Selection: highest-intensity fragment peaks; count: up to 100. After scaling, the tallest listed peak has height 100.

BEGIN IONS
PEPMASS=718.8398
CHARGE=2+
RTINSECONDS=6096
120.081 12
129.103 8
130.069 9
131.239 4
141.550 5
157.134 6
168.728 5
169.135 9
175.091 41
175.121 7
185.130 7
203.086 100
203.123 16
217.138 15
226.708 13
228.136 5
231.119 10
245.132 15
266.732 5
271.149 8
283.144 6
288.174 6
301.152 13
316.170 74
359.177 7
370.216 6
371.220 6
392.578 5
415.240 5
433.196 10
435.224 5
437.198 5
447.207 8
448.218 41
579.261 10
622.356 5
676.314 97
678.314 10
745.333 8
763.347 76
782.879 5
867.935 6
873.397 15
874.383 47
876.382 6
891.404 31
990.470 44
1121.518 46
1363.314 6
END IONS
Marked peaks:
120.081  imm(F)
129.103  y1-H2O
157.134  int. AI-CO
175.091  a2
185.130  int. AI
203.086  b2
203.123  int. MV-CO
217.138  int. IM-CO
228.136  int. VQ
231.119  int. MV
245.132  int. IM
283.144  y3-H2O
288.174  a3
301.152  y3
316.170  b3
359.177  int. MVQ
415.240  int. AIMV
437.198  y8-H2O++
447.207  b4
448.218  y4
579.261  y5
676.314  y6
745.333  y7-H2O
763.347  y7
873.397  y8-H2O
874.383  y8-NH3
891.404  y8
990.470  y9
1121.518  y10
Interpretation: MAIMVQSPMFD(-18.01)GK
Est. probability: 85%
Competing matches: something unlisted [15%]
Modifications: dehydration on D11
Molecular formula: C63H101N15O17S3
Precursor mass error: -0.8 ppm
Explained intensity: 85%
Bonds covered: 9 of 12
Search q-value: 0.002
Protein match: Poly [ADP-ribose] polymerase 1 (PARP1, P09874)
Measured neutral mass: 1435.665 Da

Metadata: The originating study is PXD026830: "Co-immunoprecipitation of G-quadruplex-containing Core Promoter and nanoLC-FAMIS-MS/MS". Organism(s): Homo sapiens. Recorded for this sample: strain: HEK293T; material: nuclear extract; extract: pull-down with biotinylated G4-containing core promoter DNA; treatment: vehicle (DMSO). Proteolysis: trypsin. Note that the data were acquired on Orbitrap Exploris 480 with HCD fragmentation.